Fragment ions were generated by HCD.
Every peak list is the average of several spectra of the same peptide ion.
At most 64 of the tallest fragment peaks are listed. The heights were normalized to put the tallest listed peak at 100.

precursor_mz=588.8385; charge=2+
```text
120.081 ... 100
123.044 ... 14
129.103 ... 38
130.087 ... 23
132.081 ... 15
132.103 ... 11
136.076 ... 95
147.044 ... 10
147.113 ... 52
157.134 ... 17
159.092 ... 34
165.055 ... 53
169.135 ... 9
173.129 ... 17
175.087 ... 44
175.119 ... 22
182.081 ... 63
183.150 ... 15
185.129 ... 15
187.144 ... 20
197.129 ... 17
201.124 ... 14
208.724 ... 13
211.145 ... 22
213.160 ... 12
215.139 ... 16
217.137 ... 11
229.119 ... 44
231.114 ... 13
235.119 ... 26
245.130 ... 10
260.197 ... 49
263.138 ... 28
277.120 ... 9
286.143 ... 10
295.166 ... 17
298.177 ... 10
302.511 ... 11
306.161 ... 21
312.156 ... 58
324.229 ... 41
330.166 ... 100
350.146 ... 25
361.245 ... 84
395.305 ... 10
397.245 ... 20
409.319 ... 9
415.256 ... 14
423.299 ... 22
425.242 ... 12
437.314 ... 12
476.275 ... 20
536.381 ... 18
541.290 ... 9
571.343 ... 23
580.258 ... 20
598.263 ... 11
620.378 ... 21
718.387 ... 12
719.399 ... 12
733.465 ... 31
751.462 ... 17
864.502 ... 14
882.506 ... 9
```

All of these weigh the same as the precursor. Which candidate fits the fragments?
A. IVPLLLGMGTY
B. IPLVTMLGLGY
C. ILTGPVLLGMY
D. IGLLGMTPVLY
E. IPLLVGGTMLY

Answer: E
A count of matched b and y ions gives 4 for A, 4 for B, 1 for C, 3 for D and 7 for E.

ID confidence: 0.99
Ion assignments:
- 182.081: y(1)
- 295.166: y(2)
- 211.145: b(2)
- 324.229: b(3)
- 437.314: b(4)
- 536.381: b(5)
- 882.506: b(9)
- 733.465: b(8)-H2O
- 864.502: b(9)-H2O
- 183.150: a(2)
- 409.319: a(4)
- 423.299: internal PLLV
- 136.076: Imm-Y